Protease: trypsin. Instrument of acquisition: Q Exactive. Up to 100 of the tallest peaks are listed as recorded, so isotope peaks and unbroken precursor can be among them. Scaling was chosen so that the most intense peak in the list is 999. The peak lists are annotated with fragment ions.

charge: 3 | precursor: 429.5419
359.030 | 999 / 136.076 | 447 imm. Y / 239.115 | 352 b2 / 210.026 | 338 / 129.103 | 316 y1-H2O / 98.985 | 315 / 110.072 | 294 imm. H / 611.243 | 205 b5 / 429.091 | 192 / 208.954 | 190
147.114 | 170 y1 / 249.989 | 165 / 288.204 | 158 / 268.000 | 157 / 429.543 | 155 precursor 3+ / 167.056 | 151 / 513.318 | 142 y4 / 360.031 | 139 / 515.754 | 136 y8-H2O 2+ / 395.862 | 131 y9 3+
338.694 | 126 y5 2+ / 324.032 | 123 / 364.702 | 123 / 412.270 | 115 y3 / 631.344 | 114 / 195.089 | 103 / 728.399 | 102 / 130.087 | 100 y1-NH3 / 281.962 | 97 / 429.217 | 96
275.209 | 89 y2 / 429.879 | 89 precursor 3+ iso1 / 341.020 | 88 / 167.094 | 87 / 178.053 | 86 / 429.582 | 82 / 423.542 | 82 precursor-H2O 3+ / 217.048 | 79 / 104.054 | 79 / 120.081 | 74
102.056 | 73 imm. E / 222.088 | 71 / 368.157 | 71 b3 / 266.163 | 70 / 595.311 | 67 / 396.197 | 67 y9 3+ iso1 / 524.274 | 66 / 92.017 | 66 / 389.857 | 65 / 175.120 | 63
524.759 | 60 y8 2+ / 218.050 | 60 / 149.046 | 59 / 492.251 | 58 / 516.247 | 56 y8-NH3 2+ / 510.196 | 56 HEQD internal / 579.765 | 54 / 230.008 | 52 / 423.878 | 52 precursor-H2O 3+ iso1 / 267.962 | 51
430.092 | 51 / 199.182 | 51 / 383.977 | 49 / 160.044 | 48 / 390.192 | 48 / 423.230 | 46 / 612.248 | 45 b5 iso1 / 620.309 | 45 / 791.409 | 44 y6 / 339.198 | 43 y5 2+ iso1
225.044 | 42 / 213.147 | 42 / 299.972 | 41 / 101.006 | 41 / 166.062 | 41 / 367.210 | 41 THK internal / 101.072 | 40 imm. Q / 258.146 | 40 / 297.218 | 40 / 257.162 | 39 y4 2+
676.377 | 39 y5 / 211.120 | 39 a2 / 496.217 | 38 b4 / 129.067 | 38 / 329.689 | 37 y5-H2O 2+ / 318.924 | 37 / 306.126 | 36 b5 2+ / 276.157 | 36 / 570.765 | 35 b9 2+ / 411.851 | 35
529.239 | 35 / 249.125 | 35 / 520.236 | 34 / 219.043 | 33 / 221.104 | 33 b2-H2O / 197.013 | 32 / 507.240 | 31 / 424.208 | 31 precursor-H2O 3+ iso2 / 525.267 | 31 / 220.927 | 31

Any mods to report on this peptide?
Nope.

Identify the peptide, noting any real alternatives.
THEQDYTHKK (0.99)